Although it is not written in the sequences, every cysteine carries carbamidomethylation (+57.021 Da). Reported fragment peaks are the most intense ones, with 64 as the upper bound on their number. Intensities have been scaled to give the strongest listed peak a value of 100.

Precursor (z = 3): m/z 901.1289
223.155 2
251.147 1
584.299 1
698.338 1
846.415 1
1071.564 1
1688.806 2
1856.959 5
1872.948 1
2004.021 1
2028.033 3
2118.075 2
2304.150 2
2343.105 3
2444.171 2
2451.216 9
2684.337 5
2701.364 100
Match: HIFWNFPGIFGNQQQHYLDVIK 0.90
PTMs: none
Monoisotopic mass: 2700.3601 Da
Cleavages seen: 6 of 21
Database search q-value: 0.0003
Taxon: Mus musculus
Precursor neutral mass: 2700.365 Da
Peptide ends: one end was not made by the enzyme
Interpreted peaks:
ion	m/z
y16	1856.959
y17	2004.021
y18	2118.075
y19	2304.150
y20	2451.216
b2	251.147
b4	584.299
b5	698.338
b19	2343.105
a2	223.155
prec	2701.364

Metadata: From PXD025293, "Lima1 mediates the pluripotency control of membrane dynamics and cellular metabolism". Species of origin: Mus musculus. Experimental condition: treatment: proximity-dependent biotinylation of Lima1 interactors; extract: anti-biotin antibody enrichment of biotinylated peptides. The sample was digested using trypsin. The measurements were made on timsTOF Pro. Fragment m/z values are singly charged equivalents where a charge could be assigned, and as recorded otherwise.